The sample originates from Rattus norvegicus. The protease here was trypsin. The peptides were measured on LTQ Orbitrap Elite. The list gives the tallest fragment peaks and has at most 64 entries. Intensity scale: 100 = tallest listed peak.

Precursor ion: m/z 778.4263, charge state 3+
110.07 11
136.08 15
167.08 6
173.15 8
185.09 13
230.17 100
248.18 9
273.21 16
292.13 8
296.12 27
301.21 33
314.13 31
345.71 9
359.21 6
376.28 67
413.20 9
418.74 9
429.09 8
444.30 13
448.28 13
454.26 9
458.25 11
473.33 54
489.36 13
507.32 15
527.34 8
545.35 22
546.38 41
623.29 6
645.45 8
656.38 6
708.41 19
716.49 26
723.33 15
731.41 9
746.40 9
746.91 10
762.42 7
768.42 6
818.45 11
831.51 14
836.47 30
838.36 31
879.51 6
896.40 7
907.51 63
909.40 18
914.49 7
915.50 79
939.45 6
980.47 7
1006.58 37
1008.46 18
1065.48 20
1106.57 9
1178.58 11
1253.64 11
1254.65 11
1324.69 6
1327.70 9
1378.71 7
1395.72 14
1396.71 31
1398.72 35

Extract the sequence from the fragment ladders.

The precursor has m/z 778.4263 and charge 3+, which gives a neutral mass of 2332.257 Da.

Series: y; read from: C-terminus; start: water plus a proton (19.018):
y1 376.28: +357.26 = K(+229.16)
y2 473.33: +97.05 = P
y4 731.41: +258.08 = a mass that would fit E + E
y5 818.45: +87.04 = S
y6 915.50: +97.05 = P
y? 1327.70: +412.20 = a stretch of undetermined residues
The whole peptide (MH+) lies 1005.56 above the last y ion, matching a stretch of undetermined residues

The b ladder begins at 1.007 (a proton) and is read from the N-terminus:
b2 444.30: +443.29 = perhaps L/I + T, after taking off the terminal +229.16 (order unknown)
b3 545.35: +101.05 = T
b4 708.41: +163.06 = Y
b5 836.47: +128.06 = Q
b6 907.51: +71.04 = A
b7 1006.58: +99.07 = V

Sequence with mass gaps: [gap 443.29]TYQAV[gap 412.20]PS[gap 258.08]PK[TMT6plex].

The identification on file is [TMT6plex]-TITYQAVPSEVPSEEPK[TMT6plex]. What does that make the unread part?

443.29: [TMT6plex]-TI, 443.295 by calculation
412.20: PSEV, 412.196 by calculation
258.08: EE, 258.085 by calculation
Peptide mass: 2332.257 Da (calculated).

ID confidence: high, 99%
Peak labels: 136.08 -> imm(Y); 230.17 -> cleaved tag; 296.12 -> int PSE-H2O; 314.13 -> int PSE; 376.28 -> y(1); 413.20 -> int VPSE; 444.30 -> b(2); 458.25 -> y(6)²⁺; 473.33 -> y(2); 527.34 -> b(3)-H2O; 545.35 -> b(3); 708.41 -> b(4); 731.41 -> y(4); 818.45 -> y(5); 836.47 -> b(5); 879.51 -> a(6); 907.51 -> b(6); 915.50 -> y(6); 1006.58 -> b(7); 1327.70 -> y(10)